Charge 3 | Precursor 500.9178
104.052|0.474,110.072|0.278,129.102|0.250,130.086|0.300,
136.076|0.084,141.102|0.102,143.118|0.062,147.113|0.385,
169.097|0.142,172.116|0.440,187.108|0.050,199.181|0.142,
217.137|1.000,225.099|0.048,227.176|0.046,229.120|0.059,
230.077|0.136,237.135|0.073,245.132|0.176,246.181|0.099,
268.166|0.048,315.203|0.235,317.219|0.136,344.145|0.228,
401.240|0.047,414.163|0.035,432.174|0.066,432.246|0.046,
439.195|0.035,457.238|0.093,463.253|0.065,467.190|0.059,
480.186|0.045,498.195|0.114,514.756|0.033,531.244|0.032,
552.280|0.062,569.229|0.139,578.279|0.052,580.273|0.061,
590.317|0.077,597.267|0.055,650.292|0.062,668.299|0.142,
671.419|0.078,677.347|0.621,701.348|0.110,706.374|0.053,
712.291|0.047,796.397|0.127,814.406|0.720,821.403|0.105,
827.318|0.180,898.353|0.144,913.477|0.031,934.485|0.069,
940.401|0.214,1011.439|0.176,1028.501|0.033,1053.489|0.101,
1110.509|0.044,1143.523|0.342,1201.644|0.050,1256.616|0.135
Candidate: MLIDDVHSSADAVK
Match probability: 0.99
Mods: none | Molecular formula: C63H105N17O23S | Calculated monoisotopic mass: 1499.7290 Da
Fragment annotation:
m/z 104.052: immonium M
m/z 110.072: immonium H
m/z 129.102: y1-H2O
m/z 130.086: y1-NH3
m/z 147.113: y1
m/z 199.181: int(LI-CO)
m/z 217.137: a2
m/z 225.099: int(HS)
m/z 227.176: int(LI)
m/z 229.120: int(ID)
m/z 237.135: int(VH)
m/z 245.132: b2
m/z 246.181: y2
m/z 317.219: y3
m/z 344.145: int(IDD)
m/z 432.246: y4
m/z 439.195: int(DVHS)
m/z 457.238: y9^2
m/z 467.190: int(DDVH)
m/z 514.756: y10^2
m/z 590.317: y6
m/z 677.347: y7
m/z 796.397: y8-H2O
m/z 814.406: y8
m/z 913.477: y9
m/z 1028.501: y10
m/z 1143.523: y11
m/z 1256.616: y12

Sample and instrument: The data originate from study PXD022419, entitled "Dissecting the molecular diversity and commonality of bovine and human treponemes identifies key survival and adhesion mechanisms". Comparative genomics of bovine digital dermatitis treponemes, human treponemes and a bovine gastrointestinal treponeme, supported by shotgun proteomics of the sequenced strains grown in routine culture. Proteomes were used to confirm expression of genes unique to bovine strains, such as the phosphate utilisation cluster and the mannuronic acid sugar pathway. Experimental condition: organism: Treponema phagedenis; material: cell pellet. Proteins were cut into peptides with trypsin. MS used: Q Exactive.